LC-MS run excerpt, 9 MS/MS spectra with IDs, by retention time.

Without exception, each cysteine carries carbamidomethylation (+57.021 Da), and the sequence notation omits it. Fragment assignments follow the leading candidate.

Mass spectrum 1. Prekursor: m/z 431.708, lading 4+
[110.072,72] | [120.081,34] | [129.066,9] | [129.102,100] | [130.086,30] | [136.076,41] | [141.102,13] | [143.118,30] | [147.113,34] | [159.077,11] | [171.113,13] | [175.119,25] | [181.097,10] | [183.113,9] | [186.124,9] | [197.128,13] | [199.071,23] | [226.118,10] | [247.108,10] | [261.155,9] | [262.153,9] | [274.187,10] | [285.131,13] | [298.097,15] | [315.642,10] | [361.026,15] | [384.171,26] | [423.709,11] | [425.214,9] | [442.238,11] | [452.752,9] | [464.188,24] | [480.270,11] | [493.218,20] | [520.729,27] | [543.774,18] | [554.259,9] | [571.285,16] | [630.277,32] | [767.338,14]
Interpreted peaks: y1+ +R = 175.12; y4+ +CTG = 493.22; y5+ +H = 630.28; y5++ = 315.64; y6+ +H = 767.34; y6++ = 384.17; y7++ +C = 464.19; y8++ +L = 520.73; b2+ +KG = 186.12; b5+ +AQG = 442.24; b6+ +E = 571.29; b3-H2O++ = 120.08; b5-NH3+ = 425.21; b6-NH3+ = 554.26; int(GA) = 129.07; int(TG) = 159.08; int(CH) = 298.10; imm H = 110.07
Assignment: KGAQGEILCHHCTGR (99%)

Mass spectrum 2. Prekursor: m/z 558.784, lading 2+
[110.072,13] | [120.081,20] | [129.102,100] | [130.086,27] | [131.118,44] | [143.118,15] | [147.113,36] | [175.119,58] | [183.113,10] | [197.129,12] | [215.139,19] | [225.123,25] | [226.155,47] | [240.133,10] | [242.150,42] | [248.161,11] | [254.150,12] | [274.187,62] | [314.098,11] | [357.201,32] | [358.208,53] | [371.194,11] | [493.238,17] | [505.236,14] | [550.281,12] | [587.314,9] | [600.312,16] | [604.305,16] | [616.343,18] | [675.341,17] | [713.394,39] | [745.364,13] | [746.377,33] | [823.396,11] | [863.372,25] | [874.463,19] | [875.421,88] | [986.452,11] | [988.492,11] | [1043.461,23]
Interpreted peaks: y1+ +R = 175.12; y4+ +QSD = 505.24; y5+ +V = 604.31; y6+ +A = 675.34; y7+ +A = 746.38; y8+ +E = 875.42; b2+ +IQ = 242.15; b3+ +E = 371.19; y9-NH3+ = 986.45; y9-H2O++ = 493.24; b2-NH3+ = 225.12
Assignment: IQEAAVQSDR (99%)

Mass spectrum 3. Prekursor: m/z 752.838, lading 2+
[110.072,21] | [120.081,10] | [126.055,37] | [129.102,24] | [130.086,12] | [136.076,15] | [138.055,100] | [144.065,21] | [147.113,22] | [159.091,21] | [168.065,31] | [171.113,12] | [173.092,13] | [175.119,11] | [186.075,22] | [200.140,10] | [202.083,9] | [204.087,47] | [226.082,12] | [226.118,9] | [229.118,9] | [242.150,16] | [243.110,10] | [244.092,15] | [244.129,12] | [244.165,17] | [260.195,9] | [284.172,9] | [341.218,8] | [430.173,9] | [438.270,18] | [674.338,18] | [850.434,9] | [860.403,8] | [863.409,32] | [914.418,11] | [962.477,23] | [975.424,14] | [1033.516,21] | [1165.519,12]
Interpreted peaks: y1+ +K = 147.11; y6+ = 674.34; y8+ +GE = 860.40; y9+ +D = 975.42; b2+ +QD = 244.09; b3+ +W = 430.17; y1-H2O+ = 129.10; y1-NH3+ = 130.09; b2-H2O+ = 226.08; imm W = 159.09
Assignment: QDWVDGEPTEAEK isolated at M+1 (90%)

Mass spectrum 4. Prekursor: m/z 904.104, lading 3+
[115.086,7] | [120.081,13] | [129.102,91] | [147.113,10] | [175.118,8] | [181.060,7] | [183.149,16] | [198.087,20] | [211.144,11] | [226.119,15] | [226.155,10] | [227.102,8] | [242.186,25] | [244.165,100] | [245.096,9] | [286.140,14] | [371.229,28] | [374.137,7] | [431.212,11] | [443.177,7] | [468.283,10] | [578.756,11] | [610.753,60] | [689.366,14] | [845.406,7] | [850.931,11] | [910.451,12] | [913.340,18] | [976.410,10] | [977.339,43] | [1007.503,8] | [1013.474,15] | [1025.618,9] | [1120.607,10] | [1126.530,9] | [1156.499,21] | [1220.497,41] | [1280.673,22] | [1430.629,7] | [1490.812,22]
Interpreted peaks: y1+ +K = 147.11; y2+ +P = 244.17; y8+ = 976.41; y10+ +PM[Oxidation] = 1220.50; y10++ = 610.75; y12+ +PL = 1430.63; b2+ +IK = 242.19; b3+ +E = 371.23; b4+ +P = 468.28; b11+ = 1280.67; b12++ +P = 689.37; b13+ +L = 1490.81; y1-H2O+ = 129.10; y2-H2O+ = 226.16; y10-CH4SO+ = 1156.50; y10-CH4SO++ = 578.76; int(PI-CO) = 183.15; int(PI) = 211.14; int(EP) = 227.10; int(PM[Oxidation]) = 245.10; int(PM[Oxidation]E) = 374.14; int(EPSE) = 443.18
Assignment: IKEPIKEPSEEPLPM[Oxidation]ETEEEDPK (90%)

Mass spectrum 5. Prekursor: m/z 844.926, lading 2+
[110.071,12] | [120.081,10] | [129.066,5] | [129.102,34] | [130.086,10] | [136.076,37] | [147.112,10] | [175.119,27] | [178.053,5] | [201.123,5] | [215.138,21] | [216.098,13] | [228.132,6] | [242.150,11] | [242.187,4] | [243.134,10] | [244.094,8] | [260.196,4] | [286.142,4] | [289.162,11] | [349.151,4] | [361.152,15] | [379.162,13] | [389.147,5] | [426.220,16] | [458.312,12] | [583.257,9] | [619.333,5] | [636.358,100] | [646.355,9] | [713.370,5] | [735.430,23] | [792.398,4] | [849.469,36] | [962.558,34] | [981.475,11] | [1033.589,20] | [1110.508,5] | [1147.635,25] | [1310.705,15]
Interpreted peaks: y1+ +R = 175.12; y2+ +N = 289.16; y3+ +H = 426.22; y5+ +PL = 636.36; y6+ +V = 735.43; y7+ +N = 849.47; y8+ +L = 962.56; y9+ +A = 1033.59; y10+ +N = 1147.64; y11+ +Y = 1310.71; b3+ +YSQ = 379.16; y5-NH3+ = 619.33; b3-H2O+ = 361.15; int(SQ) = 216.10; int(LN) = 228.13; int(YNA) = 349.15; imm H = 110.07; imm Y = 136.08
Assignment: YSQYNALNVPLHNR (99%)

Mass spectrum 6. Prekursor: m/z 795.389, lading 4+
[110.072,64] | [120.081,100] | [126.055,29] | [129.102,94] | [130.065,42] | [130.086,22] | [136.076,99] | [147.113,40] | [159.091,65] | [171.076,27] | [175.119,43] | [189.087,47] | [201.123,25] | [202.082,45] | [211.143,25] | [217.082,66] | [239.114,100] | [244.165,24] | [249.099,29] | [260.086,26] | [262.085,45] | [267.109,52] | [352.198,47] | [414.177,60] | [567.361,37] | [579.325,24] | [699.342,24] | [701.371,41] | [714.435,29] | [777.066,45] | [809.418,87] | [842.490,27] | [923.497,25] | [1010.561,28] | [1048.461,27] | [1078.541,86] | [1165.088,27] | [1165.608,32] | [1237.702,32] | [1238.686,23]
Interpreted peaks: y1+ +R = 175.12; y5+ = 567.36; y6+ +F = 714.44; y7+ +Q = 842.49; y21++ = 1165.09; y21+++ = 777.07; y22+++ +P = 809.42; b2+ +SE = 217.08; a2+ = 189.09; imm H = 110.07; imm F = 120.08; imm Y = 136.08
Assignment: SETSNSFPPPYHTASQPNASVHQFPVPVR (90%)

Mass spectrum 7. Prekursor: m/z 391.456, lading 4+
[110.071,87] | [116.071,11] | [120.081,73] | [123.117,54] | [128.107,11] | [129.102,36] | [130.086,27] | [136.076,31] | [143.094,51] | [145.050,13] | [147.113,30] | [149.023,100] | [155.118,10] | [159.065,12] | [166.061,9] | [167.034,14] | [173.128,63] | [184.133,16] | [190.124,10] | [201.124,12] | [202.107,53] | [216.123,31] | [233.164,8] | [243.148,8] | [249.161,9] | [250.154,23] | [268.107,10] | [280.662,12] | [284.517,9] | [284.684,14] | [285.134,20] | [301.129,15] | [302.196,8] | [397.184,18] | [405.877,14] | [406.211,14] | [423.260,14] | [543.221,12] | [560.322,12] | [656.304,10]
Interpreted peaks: y1+ +K = 147.11; y3+ +YL = 423.26; y4+ +H = 560.32; y4++ = 280.66; y9+++ = 405.88; b2+ +TV = 201.12; y1-H2O+ = 129.10; y1-NH3+ = 130.09; a2+ = 173.13; int(FHEE) = 543.22; imm H = 110.07; imm F = 120.08; imm Y = 136.08; y9+++ 13C = 406.21
Assignment: TVFHEEFIHYLK (90%)

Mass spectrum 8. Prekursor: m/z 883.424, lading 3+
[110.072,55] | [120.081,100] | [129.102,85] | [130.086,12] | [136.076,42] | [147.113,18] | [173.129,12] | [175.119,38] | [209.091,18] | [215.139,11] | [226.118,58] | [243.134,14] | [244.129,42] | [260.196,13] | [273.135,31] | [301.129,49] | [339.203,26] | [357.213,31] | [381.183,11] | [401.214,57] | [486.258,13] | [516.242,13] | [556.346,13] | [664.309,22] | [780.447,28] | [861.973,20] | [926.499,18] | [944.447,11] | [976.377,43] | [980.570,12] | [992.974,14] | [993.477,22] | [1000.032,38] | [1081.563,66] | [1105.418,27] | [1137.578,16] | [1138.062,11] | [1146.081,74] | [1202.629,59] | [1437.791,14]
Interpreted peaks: y1+ +K = 147.11; y2+ +I = 260.20; y15++ = 944.45; y16++ +P = 992.97; b2+ +HY = 301.13; b5+ +TVY = 664.31; b6++ +P = 381.18; y1-H2O+ = 129.10; y1-NH3+ = 130.09; y3-H2O+ = 357.21; a2+ = 273.14; imm H = 110.07; imm F = 120.08; imm Y = 136.08; y16++ 13C = 993.48
Assignment: HYTVYPPPHQVFTWTQMCDIK (90%)

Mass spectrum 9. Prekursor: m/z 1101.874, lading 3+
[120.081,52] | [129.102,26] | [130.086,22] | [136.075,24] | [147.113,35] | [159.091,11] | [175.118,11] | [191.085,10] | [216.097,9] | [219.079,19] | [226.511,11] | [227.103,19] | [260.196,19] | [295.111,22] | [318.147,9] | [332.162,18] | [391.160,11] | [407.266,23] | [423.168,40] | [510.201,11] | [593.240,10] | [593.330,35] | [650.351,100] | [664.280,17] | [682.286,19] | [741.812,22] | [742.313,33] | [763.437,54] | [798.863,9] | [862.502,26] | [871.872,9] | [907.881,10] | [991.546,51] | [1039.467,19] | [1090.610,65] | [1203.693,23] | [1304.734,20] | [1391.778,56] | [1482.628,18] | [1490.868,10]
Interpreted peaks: y1+ +K = 147.11; y2+ +L = 260.20; y3+ +F = 407.27; y5+ +GE = 593.33; y6+ +G = 650.35; y7+ +L = 763.44; y8+ +V = 862.50; y9+ +E = 991.55; y10+ +V = 1090.61; y11+ +L = 1203.69; y12+ +T = 1304.73; y13+ +S = 1391.78; b2+ +M[Oxidation]F = 295.11; b3+ +Q = 423.17; b4+ +S = 510.20; b6+ +TA = 682.29; b15+ = 1482.63; y1-H2O+ = 129.10; y1-NH3+ = 130.09; b5-H2O+ = 593.24; b6-H2O+ = 664.28; int(M[Oxidation]A-CO) = 191.09; int(QS) = 216.10; int(M[Oxidation]A) = 219.08; int(M[Oxidation]AV) = 318.15; int(ALM[Oxidation]) = 332.16; int(GGEF) = 391.16; imm F = 120.08
Assignment: M[Oxidation]FQSTAGSGGVQEDALM[Oxidation]AVSTLVEVLGGEFLK (99%)

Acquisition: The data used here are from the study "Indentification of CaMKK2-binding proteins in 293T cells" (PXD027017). Material from Homo sapiens was analysed. The sample: strain: HEK293T; material: cells; genotype: overexpression of Flag-CaMKK2; treatment: pull-down with bait Flag-CaMKK2; extract: anti-Flag immunoprecipitate. Enzyme: trypsin. How were the spectra acquired? On Q Exactive, using HCD.